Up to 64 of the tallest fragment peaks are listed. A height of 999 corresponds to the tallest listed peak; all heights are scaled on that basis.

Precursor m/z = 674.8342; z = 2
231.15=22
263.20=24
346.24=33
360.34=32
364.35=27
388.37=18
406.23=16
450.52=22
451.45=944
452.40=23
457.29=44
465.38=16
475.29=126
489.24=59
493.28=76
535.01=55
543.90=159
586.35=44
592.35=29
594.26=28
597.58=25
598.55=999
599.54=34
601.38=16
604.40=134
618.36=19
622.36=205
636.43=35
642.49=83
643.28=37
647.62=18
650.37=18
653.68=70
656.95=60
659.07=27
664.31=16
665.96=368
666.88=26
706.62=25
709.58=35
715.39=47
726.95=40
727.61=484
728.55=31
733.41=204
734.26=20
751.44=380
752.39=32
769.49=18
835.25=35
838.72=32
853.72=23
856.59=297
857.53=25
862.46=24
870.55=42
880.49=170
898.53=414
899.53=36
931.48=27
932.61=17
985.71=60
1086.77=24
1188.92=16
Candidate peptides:
#1 FDTEEEFK[+304.2071]: 99%
Mods: a TMTpro tag on K8
Chemical formula: C55[13C]7H90N10[15N]2O21
Mass error: +1.4 ppm
Share of listed intensity explained: 83%
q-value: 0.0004
Species: Homo sapiens
Precursor neutral mass: 1347.654 Da
Fragment matches: b2 (263.20), b3-H2O (346.24), b3 (364.35), y1 (451.45), y1 M+1 (452.40), b4-H2O (475.29), b4 (493.28), y6²⁺ (543.90), y2 (598.55), y2 M+1 (599.54), b5-H2O (604.40), b5 (622.36), p-H2O²⁺ (665.96), y3-H2O (709.58), y3 (727.61), y3 M+1 (728.55), b6-H2O (733.41), b6-H2O M+1 (734.26), b6 (751.44), b6 M+1 (752.39), y4 (856.59), y4 M+1 (857.53), a7 (870.55), b7-H2O (880.49), b7 (898.53), b7 M+1 (899.53), y5 (985.71), y6 (1086.77)

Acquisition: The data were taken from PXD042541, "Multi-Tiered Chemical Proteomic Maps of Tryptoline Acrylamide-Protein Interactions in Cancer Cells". The material is from Homo sapiens. Experimental condition: strain: Ramos; material: cells. Proteolysis: trypsin. For these spectra the fragmentation method was CID. MS2 resolution: low (0.5 m/z tolerance).